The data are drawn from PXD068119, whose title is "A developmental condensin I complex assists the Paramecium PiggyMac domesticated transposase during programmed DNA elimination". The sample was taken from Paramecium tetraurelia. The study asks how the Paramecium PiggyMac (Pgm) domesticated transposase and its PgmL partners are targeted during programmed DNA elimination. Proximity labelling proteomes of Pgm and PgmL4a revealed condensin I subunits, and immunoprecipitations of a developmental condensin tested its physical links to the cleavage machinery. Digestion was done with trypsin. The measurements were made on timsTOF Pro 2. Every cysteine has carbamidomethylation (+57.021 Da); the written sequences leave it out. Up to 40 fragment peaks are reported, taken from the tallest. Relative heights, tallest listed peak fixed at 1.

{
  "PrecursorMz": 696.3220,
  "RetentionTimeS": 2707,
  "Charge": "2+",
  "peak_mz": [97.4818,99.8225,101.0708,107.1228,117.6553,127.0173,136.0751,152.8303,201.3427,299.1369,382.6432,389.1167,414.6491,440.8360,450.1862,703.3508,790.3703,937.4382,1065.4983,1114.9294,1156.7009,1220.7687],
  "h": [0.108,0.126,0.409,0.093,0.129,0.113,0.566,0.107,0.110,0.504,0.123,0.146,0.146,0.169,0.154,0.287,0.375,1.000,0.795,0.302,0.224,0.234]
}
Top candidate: YYQFSGPNPYR
Reliability: 90%
Calculated monoisotopic mass: 1390.6306 Da | Intensity explained: 63% | Cleavages seen: 4 of 10 | Species: Paramecium tetraurelia | Precursor neutral mass: 1390.629 Da
Peak identities: 937.4382 = y8+, 1065.4983 = y9+, 136.0751 = Imm-Y, 299.1369 = a2+, 101.0708 = Imm-Q, 790.3703 = y7+, 703.3508 = y6+